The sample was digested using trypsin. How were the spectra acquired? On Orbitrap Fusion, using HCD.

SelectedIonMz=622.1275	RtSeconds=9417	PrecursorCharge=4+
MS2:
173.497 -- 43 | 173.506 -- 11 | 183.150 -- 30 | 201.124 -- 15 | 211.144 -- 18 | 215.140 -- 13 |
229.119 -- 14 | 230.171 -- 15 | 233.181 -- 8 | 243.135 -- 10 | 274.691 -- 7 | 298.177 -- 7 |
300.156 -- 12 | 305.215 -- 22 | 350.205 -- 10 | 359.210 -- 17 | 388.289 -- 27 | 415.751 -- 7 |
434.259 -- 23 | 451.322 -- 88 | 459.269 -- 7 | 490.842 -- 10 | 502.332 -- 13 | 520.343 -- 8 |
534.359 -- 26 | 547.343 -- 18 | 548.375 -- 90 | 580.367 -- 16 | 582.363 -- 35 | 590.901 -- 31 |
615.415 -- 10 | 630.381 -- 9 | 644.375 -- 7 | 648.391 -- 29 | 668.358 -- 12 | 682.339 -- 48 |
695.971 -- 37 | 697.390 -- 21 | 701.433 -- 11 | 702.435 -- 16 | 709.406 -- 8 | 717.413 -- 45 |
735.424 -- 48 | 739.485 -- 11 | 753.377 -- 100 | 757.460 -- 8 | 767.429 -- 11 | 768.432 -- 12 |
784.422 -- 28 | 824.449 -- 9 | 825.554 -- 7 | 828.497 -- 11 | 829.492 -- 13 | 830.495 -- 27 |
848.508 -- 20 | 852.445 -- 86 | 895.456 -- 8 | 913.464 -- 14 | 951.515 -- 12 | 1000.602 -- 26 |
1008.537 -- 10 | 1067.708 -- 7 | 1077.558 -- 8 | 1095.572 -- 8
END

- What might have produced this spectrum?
  1. [TMTpro]-ELTSIC[Carbamidomethyl]SPIISK[TMTpro]PK[TMTpro] [99%]

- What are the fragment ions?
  {"y2++": 274.691, "int SPI": 298.177, "intact tag": 305.215, "b1": 434.259, "y1": 451.322, "y3++": 490.842, "y4++": 534.359, "b2": 547.343, "y2": 548.375, "y5++": 590.901, "b3-H2O": 630.381, "b3": 648.391, "y7++": 695.971, "b4-H2O": 717.413, "b4": 735.424, "y8++": 739.485, "b5-H2O": 830.495, "b5": 848.508, "b6": 1008.537, "y4": 1067.708, "b7-H2O": 1077.558, "b7": 1095.572}

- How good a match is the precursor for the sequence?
  Theoretical m/z = 622.1275, thus error = +0.1 ppm.

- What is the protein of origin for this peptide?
  Heat shock 70 kDa protein 4 (Hspa4, Q61316), residues 775 to 788.

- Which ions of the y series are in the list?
  y1, y2, y3, y4, y5, y7 and y8.